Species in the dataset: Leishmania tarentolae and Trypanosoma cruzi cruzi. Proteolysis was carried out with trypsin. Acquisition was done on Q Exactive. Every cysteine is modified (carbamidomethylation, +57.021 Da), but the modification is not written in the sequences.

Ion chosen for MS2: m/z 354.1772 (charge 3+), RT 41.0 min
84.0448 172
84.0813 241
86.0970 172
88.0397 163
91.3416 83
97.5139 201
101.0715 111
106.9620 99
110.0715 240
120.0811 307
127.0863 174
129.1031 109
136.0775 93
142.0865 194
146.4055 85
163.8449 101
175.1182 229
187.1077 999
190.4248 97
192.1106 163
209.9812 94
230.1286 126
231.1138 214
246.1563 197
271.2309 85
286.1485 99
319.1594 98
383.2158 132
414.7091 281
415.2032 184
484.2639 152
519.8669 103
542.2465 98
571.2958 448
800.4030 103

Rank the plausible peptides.
DVQFSTHAR - high, 99%

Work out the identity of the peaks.
ion	m/z
a2	187.1077
y5	571.2958
imm(F)	120.0811
y7-18(2+)	414.7091
imm(H)	110.0715
y1	175.1182
y2	246.1563
y7-17(2+)	415.2032
imm(Q-17)	84.0448
a1	88.0397
y3(2+)	192.1106
y4	484.2639
y3	383.2158
imm(Q)	101.0715
y5(2+)	286.1485

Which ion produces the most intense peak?
That's a2 at m/z 187.1077, in other words the first 2 residues (DV), charge 1+, minus CO.

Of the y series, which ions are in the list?
y1, y2, y3, y4 and y5.

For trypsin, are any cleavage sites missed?
Zero.